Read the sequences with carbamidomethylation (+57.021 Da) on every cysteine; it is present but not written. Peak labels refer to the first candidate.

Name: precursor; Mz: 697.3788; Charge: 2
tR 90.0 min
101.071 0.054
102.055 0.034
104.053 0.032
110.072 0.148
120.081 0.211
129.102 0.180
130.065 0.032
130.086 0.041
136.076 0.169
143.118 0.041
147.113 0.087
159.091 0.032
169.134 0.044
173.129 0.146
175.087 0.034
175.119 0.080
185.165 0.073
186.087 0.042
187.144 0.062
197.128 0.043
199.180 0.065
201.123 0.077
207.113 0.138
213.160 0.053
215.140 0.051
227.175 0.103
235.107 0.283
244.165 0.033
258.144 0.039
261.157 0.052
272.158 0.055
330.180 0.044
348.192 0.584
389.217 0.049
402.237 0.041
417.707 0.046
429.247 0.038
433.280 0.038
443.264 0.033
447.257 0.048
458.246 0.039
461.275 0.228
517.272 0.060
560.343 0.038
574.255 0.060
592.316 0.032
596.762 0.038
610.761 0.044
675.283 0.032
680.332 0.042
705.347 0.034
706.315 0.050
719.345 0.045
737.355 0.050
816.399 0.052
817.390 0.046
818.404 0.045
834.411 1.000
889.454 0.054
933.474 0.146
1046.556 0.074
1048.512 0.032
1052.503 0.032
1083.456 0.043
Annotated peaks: 147.113 y1 +K, 261.157 y3 +GG, 389.217 y4 +Q, 517.272 y6 +GA, 680.332 y7 +Y, 737.355 y8 +G, 834.411 y9 +P, 417.707 y9^2+, 933.474 y10 +V, 1046.556 y11 +L, 235.107 b2 +SF, 348.192 b3 +I, 461.275 b4 +L, 560.343 b5 +V, 129.102 y1-H2O, 130.086 y1-NH3, 817.390 y9-NH3, 330.180 b3-H2O, 443.264 b4-H2O, 207.113 a2, 433.280 a4, 169.134 internal VP-CO, 185.165 internal LV-CO, 186.087 internal QG, 197.128 internal VP, 199.180 internal IL-CO, 213.160 internal LV, 227.175 internal IL, 101.071 imm(Q), 120.081 imm(F), 136.076 imm(Y)
Candidate: SFILVPGYGAQGGK
P(correct): 99%
Elemental formula: C65H100N16O18; Monoisotopic mass: 1392.7402 Da; Error: +2.1 ppm; Intensity explained: 71%; Backbone bonds with an ion: 10 of 13; Precursor neutral mass: 1392.743 Da; Stretches of unproven order: S1-F2, G9-A10

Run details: Digest: trypsin.